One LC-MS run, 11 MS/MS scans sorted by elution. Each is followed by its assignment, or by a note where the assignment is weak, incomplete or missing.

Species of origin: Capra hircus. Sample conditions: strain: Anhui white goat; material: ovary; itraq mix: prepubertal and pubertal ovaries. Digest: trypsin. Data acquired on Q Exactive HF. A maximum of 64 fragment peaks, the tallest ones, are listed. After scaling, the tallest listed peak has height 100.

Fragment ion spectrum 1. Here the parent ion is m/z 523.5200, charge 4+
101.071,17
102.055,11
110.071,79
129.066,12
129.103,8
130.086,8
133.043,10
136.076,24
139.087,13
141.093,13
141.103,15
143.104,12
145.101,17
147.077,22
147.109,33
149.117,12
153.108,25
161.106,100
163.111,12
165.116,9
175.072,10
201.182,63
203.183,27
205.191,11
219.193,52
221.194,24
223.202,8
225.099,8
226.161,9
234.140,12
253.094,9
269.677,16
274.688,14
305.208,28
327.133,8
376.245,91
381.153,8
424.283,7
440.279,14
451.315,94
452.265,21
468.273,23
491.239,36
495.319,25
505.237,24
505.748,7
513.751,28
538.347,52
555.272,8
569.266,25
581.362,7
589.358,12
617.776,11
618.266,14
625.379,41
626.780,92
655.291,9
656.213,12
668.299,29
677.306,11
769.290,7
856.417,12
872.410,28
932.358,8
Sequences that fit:
#1 (+304.21)-YIC(+57.02)DH(+15.99)QDTLSSK(+304.21) (confidence 0.70)
Neutral mass: 2090.051 Da
Marked peaks:
mz,ion
451.32,y1
626.78,b7^2
110.07,H immonium
538.35,y2
625.38,y3
668.30,b8-H2O^2
305.21,intact tag
569.27,b6^2
505.24,b5^2
136.08,Y immonium
468.27,b1
101.07,Q immonium
269.68,y2^2
440.28,a1
618.27,b7-NH3^2
856.42,b4
617.78,b7-H2O^2
677.31,b8^2
133.04,C(cam) immonium
226.16,y1^2
581.36,b2

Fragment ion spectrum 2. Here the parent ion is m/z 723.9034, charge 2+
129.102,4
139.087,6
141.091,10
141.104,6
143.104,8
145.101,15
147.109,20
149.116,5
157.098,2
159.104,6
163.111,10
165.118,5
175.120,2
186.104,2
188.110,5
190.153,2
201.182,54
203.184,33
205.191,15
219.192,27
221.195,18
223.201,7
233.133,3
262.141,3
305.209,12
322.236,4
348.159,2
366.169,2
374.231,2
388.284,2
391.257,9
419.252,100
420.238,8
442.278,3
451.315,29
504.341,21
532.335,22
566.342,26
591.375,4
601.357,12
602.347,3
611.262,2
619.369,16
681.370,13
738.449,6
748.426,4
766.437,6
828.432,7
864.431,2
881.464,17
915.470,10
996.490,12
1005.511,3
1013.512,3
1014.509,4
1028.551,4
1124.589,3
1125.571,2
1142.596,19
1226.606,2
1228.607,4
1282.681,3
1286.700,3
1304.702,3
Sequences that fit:
#1 (+304.21)-NISFN(+0.98)DK(+304.21) (confidence 0.99)
Chemical formula: C50[13C]14H103N15[15N]2O20
Calculated mass: 1445.7976 Da
Explained intensity: 49%
Backbone bonds with an ion: 6 of 6
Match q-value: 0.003
Neutral mass: 1445.792 Da
Order not shown by the fragments: none
Marked peaks:
mz,ion
419.25,b1
451.32,y1
566.34,y2
532.34,b2
504.34,a2
881.46,b5
619.37,b3
681.37,y3
601.36,b3-H2O
996.49,b6
305.21,intact tag
915.47,y5
391.26,a1
828.43,y4
766.44,b4
1028.55,y6
591.38,a3
748.43,b4-H2O
602.35,b3-NH3
864.43,b5-NH3

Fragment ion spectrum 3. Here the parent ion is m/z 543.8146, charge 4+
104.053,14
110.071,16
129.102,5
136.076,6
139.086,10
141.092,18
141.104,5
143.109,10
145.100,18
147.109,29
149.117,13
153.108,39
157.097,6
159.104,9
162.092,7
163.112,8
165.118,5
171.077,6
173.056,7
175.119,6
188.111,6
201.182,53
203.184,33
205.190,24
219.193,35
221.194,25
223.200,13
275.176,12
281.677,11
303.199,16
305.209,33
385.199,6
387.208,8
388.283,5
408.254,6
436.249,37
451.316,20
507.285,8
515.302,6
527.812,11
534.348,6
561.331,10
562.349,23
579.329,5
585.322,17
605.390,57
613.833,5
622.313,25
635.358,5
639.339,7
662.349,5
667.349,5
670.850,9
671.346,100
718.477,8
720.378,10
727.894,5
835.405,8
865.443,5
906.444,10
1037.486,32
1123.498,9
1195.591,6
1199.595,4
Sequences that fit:
#1 (+304.21)-MADK(+304.21)DGDLIAT(-18.01)K(+304.21) (confidence 0.90)
Chemical formula: C74[13C]21H162N23[15N]3O28S
Calculated mass: 2171.2388 Da
Explained intensity: 39%
Backbone bonds with an ion: 11 of 11
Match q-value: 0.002
Neutral mass: 2171.229 Da
Order not shown by the fragments: none
Marked peaks:
mz,ion
671.35,b7^2
605.39,y3
436.25,b1
305.21,intact tag
622.31,b3
451.32,y1
585.32,b5^2
303.20,y3^2
104.05,M immonium
527.81,b4^2
720.38,int(DK(+304.21)DG)
507.29,b2
718.48,y4
534.35,y2
408.25,a1
613.83,b6^2
662.35,b7-H2O^2
727.89,b8^2

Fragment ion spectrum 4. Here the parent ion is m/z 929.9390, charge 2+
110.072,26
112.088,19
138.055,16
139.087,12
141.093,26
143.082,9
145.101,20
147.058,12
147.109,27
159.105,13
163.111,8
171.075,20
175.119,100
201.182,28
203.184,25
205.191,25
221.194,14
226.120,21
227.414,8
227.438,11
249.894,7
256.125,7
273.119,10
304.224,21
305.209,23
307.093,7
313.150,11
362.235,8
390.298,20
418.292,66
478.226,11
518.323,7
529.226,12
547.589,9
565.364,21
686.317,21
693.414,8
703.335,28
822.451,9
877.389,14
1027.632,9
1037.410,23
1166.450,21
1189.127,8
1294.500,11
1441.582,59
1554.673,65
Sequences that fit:
#1 (+304.21)-LFQEC(+57.02)C(+71.04)PQSTDR (confidence 0.90)
Chemical formula: C70[13C]7H123N22[15N]O26S2
Calculated mass: 1857.8656 Da
Explained intensity: 53%
Backbone bonds with an ion: 8 of 11
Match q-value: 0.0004
Neutral mass: 1857.863 Da
Order not shown by the fragments: P7-Q8, S9-D11
Marked peaks:
mz,ion
175.12,y1
418.29,b1
1441.58,y11
703.34,y6
1037.41,y8
305.21,intact tag
226.12,int(PQ)
565.36,b2
1166.45,y9
686.32,y6-NH3
390.30,a1
112.09,R-NH3 immonium
877.39,y7
529.23,int(PQSTD)
1294.50,y10
313.15,int(PQS)
478.23,y4
273.12,y2-NH3
822.45,b4
693.41,b3

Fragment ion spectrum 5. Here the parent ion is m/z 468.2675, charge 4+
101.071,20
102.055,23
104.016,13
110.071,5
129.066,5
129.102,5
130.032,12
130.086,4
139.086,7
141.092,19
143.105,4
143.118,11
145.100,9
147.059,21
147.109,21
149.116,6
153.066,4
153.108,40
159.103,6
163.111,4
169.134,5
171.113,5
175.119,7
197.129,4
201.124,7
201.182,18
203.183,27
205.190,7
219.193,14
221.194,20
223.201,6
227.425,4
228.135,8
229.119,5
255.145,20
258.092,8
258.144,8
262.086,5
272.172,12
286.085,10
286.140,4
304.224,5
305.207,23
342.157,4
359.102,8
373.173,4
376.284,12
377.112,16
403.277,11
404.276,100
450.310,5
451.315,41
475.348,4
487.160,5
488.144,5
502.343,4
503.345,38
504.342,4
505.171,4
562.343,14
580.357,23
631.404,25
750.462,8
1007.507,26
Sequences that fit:
#1 (+304.21)-VVQC(+71.04)SDLGLEK(+304.21) (confidence 0.70)
Neutral mass: 1869.041 Da
Marked peaks:
mz,ion
404.28,b1
451.32,y1
503.35,b2
1007.51,b6
631.40,b3
580.36,y2
102.06,E immonium
101.07,Q immonium
377.11,int(C(+71.04)SD)
562.34,y2-H2O
376.28,a1
750.46,y4
359.10,int(C(+71.04)SD-H2O)
286.14,int(DLG)
475.35,a2
505.17,int(QC(+71.04)SD)

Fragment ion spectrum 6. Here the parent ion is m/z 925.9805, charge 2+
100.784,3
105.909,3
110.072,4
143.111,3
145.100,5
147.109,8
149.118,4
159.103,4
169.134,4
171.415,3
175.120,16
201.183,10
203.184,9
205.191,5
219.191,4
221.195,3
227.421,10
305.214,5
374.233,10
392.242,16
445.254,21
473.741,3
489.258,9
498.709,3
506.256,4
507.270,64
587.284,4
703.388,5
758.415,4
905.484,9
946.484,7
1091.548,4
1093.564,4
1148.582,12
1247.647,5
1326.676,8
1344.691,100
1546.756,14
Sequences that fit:
#1 (+304.21)-SDPVGGEFLAEGGGVR (confidence 0.99)
Chemical formula: C73[13C]7H127N22[15N]O27
Calculated mass: 1849.9477 Da
Explained intensity: 71%
Backbone bonds with an ion: 9 of 15
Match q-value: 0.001
Neutral mass: 1849.946 Da
Order not shown by the fragments: G6-E7, L9-E11, G12-V15
Marked peaks:
mz,ion
1344.69,y14
507.27,b2
445.25,y5
175.12,y1
392.24,b1
1148.58,y12
905.48,y9
489.26,b2-H2O
1326.68,y14-H2O
946.48,b7
1247.65,y13
703.39,b4
305.21,intact tag
587.28,int(PVGGEF)
1091.55,y11
758.42,y8
1093.56,b8

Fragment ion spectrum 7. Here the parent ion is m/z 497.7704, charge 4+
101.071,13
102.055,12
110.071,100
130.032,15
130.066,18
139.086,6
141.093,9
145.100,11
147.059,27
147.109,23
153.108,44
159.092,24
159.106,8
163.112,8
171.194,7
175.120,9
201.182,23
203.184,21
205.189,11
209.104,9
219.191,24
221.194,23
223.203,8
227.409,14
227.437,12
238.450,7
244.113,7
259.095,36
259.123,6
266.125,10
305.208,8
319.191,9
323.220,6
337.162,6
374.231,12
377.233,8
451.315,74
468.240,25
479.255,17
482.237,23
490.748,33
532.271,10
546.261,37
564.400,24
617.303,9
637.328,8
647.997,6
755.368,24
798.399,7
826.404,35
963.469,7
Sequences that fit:
#1 (+304.21)-C(+71.04)FEAHQWFLK(+304.21) (confidence 0.90)
Chemical formula: C80[13C]14H138N22[15N]2O21S
Calculated mass: 1987.0599 Da
Explained intensity: 42%
Backbone bonds with an ion: 7 of 9
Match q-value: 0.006
Neutral mass: 1987.052 Da
Order not shown by the fragments: F2-E3, W7-F8
Marked peaks:
mz,ion
110.07,H immonium
451.32,y1
546.26,b6^2
826.40,b4
159.09,W immonium
564.40,y2
755.37,b3
482.24,b5^2
479.26,b1
101.07,Q immonium
102.06,E immonium
963.47,b5
337.16,int(AHQ)

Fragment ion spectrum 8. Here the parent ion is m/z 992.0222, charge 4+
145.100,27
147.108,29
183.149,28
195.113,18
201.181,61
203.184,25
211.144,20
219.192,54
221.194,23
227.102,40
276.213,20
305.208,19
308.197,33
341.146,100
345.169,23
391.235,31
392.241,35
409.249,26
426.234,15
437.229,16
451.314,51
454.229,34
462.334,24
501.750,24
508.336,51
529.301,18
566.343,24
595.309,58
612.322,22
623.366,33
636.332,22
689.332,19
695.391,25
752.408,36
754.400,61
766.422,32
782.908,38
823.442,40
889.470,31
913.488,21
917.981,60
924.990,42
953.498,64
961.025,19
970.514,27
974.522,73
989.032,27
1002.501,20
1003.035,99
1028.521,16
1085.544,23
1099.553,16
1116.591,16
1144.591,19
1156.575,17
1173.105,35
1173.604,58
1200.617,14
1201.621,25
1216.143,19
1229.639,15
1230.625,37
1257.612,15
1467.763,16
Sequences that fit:
#1 (+304.21)-SHC(+57.02)IAEIDK(+304.21)DAVPENLPPLTADFAE(+57.02)DK(+304.21) (confidence 0.20)
#2 (+304.21)-SHC(+57.02)IAEIDK(+304.21)DAVPENLPPLTADFAED(+57.02)K(+304.21) (confidence 0.20)
#3 (+304.21)-SHC(+57.02)IAEIDK(+304.21)D(+57.02)AVPENLPPLTADFAEDK(+304.21) (confidence 0.10)
#4 (+304.21)-SHC(+57.02)IAEID(+57.02)K(+304.21)DAVPENLPPLTADFAEDK(+304.21) (confidence 0.10)
The fragments leave the site open.
Neutral mass: 3964.060 Da
Marked peaks for the leading candidate:
mz,ion
341.15,int(PEN)
974.52,b12^2
595.31,int(PPLTAD)
451.31,y1
924.99,b11^2
823.44,y4
782.91,y11^2
752.41,y3
392.24,b1
454.23,int(PENL)
308.20,int(LPP)
889.47,b10^2
970.51,y5
501.75,b6^2
566.34,y2
345.17,b3^2
1085.54,y6
1002.50,b6
1144.59,b15^2
689.33,b3
529.30,b2
1156.58,y7
437.23,b5^2
1467.76,y10
1257.61,y8

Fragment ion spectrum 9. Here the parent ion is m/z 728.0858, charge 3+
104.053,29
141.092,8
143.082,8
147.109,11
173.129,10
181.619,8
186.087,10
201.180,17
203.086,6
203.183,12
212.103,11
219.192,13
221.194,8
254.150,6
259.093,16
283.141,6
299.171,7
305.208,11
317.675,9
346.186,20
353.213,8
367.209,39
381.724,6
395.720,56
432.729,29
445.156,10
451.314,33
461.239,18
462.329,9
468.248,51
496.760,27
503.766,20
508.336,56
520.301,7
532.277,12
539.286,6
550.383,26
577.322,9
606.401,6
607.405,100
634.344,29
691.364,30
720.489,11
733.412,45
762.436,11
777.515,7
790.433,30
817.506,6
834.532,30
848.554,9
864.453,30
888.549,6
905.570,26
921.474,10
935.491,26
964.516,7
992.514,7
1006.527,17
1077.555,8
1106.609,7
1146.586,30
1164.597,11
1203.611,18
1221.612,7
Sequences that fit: no peptide assigned
Neutral mass: 2181.236 Da

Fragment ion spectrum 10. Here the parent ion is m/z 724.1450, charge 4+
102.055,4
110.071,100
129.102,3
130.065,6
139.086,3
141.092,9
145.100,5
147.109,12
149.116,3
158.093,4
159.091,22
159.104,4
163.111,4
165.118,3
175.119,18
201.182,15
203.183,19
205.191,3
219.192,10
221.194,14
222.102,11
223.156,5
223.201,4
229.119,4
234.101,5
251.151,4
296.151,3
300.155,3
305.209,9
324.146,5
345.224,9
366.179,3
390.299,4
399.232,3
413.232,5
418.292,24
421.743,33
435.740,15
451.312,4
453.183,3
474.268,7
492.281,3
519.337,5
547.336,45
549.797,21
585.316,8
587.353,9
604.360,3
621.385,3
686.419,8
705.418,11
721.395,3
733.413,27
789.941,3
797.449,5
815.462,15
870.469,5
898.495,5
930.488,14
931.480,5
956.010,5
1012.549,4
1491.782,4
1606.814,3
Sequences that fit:
#1 (+304.21)-IEWHLN(+0.98)AFNTK(+304.21)DEVIEAVR (confidence 0.99)
Chemical formula: C117[13C]14H205N33[15N]2O38
Calculated mass: 2892.5595 Da
Explained intensity: 67%
Backbone bonds with an ion: 14 of 18
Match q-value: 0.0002
Neutral mass: 2892.551 Da
Order not shown by the fragments: F8-K11, A17-V18
Marked peaks:
mz,ion
110.07,H immonium
547.34,b2
733.41,b3
418.29,b1
159.09,W immonium
549.80,b6^2
175.12,y1
815.46,y7
435.74,b4^2
930.49,y8
705.42,a3
587.35,y5
345.22,y3
686.42,y6
585.32,b7^2
474.27,y4
324.15,int(WH)
519.34,a2
870.47,b4
956.01,y14^2
898.50,y13^2
797.45,y7-H2O
223.16,int(HL-CO)
251.15,int(HL)
390.30,a1
1012.55,y15^2
229.12,int(LN(+0.98))
102.06,E immonium
158.09,y1-NH3
296.15,int(WH-CO)
300.16,int(LN(+0.98)A)
399.23,y7-H2O^2
492.28,b5^2
366.18,int(HLN(+0.98))

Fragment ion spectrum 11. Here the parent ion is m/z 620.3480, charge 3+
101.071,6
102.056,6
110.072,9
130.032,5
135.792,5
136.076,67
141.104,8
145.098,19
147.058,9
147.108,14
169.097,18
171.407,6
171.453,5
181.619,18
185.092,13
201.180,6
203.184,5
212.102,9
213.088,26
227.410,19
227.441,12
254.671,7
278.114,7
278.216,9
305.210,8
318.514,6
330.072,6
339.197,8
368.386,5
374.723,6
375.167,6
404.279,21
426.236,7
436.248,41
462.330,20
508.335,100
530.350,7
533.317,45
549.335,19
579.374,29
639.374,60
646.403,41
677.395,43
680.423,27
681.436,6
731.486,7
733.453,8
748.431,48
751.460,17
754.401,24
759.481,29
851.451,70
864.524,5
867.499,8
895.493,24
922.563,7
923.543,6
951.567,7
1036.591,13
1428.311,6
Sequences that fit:
#1 (+304.21)-MLQAFLPDM(+57.02)K(+304.21) (confidence 0.75)
Neutral mass: 1858.022 Da
Marked peaks:
mz,ion
851.45,y4
639.37,y2
748.43,b4
677.40,b3
436.25,b1
754.40,y3
895.49,b5
549.34,b2
305.21,intact tag
867.50,a5
426.24,y4^2
101.07,Q immonium